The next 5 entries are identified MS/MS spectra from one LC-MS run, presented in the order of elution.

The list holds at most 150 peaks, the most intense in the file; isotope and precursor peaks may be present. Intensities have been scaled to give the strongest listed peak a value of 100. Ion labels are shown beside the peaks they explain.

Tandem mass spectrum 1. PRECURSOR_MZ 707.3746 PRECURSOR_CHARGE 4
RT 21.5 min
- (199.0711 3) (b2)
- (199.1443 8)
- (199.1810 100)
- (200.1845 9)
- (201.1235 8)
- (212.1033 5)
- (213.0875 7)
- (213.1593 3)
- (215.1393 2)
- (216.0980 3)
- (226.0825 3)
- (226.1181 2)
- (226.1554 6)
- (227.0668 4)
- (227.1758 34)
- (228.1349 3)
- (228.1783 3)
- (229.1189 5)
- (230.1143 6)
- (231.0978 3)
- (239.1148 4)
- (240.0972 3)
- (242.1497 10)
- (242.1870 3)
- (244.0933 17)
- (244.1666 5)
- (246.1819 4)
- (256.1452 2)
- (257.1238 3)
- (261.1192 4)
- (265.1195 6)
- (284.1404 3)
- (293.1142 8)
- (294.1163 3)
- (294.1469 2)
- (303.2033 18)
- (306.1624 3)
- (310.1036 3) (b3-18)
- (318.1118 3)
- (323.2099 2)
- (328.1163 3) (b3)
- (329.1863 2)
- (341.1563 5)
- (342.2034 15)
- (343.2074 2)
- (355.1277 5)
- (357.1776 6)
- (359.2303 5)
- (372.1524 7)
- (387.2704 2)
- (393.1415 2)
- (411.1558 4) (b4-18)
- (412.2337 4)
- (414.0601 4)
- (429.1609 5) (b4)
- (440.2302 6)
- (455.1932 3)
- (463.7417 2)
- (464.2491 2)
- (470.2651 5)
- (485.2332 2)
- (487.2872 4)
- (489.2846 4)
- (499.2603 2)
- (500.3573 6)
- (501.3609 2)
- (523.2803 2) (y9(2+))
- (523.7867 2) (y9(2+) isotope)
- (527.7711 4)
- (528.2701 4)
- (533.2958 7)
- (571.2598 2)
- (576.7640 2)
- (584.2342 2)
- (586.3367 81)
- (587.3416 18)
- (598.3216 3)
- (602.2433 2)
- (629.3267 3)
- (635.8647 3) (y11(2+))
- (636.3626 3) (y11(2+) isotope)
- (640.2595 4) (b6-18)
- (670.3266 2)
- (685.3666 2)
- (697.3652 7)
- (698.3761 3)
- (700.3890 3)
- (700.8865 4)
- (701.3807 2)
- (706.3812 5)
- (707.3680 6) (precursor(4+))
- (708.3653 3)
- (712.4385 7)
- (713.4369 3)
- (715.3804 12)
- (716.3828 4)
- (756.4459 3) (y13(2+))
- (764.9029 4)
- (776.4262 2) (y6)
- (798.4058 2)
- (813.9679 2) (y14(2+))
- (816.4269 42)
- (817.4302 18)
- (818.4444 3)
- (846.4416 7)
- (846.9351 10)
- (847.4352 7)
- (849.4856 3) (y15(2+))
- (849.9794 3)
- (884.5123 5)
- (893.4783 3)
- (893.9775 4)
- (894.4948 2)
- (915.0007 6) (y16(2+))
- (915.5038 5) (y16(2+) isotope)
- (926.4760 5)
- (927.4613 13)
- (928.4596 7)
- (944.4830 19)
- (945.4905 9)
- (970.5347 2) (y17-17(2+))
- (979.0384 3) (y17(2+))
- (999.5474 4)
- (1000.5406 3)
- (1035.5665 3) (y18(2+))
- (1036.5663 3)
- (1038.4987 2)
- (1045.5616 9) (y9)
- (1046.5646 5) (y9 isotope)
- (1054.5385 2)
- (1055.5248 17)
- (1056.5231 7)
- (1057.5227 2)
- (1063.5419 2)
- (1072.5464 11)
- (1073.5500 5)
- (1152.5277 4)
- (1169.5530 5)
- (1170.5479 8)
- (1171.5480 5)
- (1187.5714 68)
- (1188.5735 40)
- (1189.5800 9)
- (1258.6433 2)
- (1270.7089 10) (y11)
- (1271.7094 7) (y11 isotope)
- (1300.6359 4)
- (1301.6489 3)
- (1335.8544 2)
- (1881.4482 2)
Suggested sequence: (-17.03)-QSETQTVLQMADLKPKPATEESKKR (fairly high)
PTMs: cyclisation to pyroglutamate on the N-terminus; Chemical formula: C120H204N34O42S; Species: Nitrospira moscoviensis

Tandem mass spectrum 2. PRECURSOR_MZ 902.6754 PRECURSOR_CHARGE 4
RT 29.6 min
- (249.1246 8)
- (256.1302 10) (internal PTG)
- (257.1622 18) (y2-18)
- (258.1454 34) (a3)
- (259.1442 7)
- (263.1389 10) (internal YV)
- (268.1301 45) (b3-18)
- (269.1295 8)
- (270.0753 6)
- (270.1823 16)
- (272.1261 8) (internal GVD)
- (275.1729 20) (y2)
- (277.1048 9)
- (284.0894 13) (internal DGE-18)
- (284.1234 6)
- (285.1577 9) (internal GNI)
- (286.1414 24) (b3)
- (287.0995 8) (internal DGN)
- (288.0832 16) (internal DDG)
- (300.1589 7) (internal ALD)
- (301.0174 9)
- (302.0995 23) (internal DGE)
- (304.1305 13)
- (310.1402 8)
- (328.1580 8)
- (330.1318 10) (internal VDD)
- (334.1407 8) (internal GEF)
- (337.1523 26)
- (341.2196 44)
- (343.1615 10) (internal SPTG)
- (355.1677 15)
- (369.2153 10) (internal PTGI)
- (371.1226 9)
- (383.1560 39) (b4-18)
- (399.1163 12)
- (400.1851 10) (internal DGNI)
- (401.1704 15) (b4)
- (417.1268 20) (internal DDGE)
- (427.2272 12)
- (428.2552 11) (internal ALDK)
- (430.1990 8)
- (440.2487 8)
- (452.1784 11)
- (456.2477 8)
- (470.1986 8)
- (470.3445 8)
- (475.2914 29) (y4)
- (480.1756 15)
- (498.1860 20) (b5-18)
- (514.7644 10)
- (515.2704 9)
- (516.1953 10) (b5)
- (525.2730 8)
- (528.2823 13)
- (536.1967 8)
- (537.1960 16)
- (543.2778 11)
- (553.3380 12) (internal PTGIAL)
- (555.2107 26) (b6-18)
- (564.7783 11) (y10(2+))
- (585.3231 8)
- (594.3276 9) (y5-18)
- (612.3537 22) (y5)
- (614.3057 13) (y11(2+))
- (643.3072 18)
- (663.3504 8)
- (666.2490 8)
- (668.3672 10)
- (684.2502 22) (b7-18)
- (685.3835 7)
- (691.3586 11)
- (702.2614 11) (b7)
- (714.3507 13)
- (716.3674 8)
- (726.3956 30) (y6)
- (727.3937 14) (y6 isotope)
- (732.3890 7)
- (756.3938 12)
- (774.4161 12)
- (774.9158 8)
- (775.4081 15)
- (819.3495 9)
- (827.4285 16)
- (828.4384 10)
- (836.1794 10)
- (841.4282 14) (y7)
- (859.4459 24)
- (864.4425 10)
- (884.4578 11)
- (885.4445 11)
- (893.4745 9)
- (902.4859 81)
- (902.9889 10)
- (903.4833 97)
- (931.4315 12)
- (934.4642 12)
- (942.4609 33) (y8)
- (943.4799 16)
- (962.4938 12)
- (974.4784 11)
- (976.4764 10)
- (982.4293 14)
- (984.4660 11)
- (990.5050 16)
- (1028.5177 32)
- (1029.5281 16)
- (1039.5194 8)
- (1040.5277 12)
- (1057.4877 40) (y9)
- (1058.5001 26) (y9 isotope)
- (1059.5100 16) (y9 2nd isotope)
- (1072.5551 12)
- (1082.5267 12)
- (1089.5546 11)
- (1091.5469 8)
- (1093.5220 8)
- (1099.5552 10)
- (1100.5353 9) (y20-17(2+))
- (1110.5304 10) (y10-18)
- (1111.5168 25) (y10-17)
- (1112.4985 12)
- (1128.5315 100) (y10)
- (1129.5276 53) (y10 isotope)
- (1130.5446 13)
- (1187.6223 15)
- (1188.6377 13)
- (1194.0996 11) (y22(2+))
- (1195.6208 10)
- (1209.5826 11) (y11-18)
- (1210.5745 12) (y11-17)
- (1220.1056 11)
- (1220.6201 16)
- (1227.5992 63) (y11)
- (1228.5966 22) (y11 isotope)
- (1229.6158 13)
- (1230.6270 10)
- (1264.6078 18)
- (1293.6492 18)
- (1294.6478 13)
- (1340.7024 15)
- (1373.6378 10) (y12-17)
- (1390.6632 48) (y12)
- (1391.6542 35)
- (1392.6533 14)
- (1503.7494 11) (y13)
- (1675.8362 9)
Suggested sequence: EGVDDGEFSSPTGIALDKDGNIYVADTDNHSIQK (fairly high)
PTMs: none; Chemical formula: C153H235N41O60; Species: Nitrospira moscoviensis

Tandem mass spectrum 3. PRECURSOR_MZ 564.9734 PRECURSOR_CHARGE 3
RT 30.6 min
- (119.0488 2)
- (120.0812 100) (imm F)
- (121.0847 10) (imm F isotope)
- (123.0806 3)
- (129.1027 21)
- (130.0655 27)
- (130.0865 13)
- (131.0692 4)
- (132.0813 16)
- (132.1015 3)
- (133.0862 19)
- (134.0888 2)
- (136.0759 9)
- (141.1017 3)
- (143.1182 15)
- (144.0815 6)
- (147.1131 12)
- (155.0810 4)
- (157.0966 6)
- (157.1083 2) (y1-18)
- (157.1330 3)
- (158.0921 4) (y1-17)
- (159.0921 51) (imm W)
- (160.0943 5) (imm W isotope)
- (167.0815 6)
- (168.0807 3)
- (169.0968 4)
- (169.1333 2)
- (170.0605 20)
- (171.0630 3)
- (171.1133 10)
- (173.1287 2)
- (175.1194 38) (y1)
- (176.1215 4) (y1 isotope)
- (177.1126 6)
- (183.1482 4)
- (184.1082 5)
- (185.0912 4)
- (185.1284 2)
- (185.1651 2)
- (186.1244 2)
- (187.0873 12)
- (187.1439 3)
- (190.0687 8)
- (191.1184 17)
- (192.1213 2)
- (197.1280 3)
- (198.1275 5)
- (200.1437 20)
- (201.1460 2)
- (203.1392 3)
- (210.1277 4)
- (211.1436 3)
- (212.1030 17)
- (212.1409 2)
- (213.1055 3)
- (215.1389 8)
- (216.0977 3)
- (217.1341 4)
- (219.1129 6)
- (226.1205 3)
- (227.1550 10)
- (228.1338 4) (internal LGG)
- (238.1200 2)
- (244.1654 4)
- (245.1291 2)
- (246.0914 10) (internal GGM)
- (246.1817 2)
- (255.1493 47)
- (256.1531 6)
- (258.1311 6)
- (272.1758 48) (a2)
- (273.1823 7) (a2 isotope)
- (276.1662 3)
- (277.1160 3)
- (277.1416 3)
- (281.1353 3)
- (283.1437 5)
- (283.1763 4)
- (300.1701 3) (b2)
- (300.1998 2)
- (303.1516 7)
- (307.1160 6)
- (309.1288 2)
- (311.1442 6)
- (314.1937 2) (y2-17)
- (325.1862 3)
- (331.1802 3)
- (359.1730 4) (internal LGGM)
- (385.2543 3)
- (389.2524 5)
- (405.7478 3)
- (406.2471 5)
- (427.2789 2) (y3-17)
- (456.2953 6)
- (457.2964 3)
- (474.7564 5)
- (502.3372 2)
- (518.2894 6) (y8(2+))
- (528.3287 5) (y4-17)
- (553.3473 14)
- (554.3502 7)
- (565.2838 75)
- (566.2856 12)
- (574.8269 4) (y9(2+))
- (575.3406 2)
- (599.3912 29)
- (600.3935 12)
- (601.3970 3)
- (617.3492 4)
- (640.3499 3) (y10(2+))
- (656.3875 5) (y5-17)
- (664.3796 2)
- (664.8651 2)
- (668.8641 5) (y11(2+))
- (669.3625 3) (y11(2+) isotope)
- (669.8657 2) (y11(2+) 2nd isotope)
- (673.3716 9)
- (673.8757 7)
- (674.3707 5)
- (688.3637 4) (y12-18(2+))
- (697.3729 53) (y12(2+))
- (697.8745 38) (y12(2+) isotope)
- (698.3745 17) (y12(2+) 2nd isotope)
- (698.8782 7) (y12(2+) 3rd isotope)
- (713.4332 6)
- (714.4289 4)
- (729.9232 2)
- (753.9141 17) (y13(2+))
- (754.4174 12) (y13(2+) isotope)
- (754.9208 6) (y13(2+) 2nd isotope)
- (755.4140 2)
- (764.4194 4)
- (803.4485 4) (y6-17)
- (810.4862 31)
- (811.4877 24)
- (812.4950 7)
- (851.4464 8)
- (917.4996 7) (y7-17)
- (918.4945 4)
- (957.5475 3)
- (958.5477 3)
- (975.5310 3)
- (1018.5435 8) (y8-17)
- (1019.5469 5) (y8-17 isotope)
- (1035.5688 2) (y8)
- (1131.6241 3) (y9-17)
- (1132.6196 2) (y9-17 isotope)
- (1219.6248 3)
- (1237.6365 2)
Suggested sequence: WLGGMLTNFQTIRR (high)
PTMs: none; Chemical formula: C76H121N23O19S; Species: Nitrospira moscoviensis

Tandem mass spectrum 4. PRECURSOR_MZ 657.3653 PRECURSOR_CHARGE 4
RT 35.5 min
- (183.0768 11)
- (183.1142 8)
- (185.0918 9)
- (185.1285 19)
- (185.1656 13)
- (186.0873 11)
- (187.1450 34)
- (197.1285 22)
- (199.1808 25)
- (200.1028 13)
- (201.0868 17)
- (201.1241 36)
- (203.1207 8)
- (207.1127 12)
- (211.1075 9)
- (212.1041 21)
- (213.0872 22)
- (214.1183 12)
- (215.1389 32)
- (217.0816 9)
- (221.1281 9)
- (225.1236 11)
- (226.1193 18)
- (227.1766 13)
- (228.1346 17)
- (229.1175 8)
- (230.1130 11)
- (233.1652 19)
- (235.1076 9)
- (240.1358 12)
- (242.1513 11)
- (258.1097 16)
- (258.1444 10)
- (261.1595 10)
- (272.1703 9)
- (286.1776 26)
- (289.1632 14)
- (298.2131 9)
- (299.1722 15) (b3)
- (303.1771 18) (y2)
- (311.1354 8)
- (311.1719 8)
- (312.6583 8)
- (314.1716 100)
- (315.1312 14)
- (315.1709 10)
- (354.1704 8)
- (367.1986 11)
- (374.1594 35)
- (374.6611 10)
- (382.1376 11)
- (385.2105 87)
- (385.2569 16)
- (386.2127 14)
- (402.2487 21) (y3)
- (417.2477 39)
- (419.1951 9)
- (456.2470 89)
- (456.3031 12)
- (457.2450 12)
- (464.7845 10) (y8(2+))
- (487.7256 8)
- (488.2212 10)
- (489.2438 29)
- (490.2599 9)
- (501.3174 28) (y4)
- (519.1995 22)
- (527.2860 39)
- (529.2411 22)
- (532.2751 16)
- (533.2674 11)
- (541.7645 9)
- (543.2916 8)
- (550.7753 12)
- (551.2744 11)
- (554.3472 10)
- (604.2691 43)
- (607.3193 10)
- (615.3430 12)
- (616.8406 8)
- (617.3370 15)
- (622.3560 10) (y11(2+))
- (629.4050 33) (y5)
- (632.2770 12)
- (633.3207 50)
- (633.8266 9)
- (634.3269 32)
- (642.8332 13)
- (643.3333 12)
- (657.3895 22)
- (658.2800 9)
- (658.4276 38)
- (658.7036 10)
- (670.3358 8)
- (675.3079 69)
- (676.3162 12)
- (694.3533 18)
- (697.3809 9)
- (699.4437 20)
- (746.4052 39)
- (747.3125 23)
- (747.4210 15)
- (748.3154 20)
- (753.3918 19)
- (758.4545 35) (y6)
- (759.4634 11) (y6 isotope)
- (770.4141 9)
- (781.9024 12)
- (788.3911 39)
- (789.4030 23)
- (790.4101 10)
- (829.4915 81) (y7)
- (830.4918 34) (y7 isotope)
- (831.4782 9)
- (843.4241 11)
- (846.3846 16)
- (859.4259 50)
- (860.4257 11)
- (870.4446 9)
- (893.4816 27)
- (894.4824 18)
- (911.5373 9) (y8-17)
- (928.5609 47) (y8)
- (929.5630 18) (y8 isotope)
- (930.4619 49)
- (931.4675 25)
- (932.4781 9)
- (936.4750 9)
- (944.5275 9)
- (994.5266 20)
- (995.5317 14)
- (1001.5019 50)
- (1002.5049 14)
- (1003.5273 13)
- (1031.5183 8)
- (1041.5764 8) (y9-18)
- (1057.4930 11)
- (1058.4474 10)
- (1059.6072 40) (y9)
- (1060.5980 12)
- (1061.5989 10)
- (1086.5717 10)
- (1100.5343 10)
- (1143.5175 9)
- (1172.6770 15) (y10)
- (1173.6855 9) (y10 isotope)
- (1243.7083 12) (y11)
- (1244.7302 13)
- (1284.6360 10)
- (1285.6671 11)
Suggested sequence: AVQEIRNQTTELALMVAEKVVQR (high)
PTMs: none; Chemical formula: C112H196N34O36S; Species: Nitrospira moscoviensis

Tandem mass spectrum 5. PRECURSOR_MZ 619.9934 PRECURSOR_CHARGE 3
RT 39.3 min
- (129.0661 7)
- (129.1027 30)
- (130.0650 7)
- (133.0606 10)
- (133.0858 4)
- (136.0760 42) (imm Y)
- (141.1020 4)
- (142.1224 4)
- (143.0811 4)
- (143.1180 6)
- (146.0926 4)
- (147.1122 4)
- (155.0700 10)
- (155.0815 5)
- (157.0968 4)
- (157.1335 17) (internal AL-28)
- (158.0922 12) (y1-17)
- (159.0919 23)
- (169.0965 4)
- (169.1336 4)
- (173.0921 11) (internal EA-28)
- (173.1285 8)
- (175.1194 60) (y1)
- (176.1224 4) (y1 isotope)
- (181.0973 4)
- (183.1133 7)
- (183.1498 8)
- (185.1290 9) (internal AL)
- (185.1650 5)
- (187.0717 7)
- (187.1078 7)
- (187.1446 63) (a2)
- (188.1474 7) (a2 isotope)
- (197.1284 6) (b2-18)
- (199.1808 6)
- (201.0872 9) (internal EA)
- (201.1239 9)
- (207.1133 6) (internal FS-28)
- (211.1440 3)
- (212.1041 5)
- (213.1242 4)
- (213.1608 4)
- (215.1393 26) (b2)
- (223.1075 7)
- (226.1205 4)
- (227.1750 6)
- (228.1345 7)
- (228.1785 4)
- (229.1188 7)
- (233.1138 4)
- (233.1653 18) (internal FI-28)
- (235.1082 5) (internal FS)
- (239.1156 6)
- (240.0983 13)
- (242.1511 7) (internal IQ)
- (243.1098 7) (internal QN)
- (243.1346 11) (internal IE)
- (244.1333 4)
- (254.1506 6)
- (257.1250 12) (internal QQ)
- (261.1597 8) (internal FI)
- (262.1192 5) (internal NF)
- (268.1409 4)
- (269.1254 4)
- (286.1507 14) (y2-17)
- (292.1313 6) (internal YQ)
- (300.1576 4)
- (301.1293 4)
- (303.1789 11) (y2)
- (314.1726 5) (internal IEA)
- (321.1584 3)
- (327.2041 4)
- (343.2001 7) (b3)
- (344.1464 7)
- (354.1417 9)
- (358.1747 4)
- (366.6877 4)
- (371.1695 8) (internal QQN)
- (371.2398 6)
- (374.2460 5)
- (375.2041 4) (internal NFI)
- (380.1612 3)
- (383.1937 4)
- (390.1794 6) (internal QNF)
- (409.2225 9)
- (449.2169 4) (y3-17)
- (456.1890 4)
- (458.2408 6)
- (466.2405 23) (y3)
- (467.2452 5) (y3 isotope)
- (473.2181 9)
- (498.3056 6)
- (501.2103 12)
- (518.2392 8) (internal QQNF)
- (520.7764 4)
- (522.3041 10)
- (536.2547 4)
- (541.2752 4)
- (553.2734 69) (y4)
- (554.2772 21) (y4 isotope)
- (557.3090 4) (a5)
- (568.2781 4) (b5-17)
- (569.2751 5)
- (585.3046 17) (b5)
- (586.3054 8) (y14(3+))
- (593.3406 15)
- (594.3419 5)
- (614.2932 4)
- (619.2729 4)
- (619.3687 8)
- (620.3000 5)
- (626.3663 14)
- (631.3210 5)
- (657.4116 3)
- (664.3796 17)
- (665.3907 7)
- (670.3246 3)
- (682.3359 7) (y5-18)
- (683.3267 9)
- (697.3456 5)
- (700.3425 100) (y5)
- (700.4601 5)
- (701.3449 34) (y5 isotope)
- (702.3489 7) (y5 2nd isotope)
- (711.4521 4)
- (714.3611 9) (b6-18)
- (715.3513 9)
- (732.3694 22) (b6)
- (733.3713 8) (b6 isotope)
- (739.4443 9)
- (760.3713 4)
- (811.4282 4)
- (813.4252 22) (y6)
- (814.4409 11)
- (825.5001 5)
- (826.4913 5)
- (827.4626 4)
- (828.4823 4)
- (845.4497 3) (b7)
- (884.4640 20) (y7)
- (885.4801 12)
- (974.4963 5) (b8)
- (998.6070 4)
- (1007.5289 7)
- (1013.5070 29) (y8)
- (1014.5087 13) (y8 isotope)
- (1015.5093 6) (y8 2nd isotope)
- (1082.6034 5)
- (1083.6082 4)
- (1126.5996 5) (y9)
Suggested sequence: TIQQNFIEALFSYQR (fairly high)
PTMs: none; Chemical formula: C85H128N22O25; Species: Nitrospira moscoviensis

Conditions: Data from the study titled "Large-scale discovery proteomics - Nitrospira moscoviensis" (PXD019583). The material is from Nitrospira moscoviensis. The sample: strain: M-1; genome: NZ_CP011801.1; material: cells; medium: NOB mineral salts medium with nitrite; setting: membrane bioreactor, steady state; extract: membrane protein fraction (DDM solubilised). Proteins were digested with trypsin. The instrument was Q Exactive.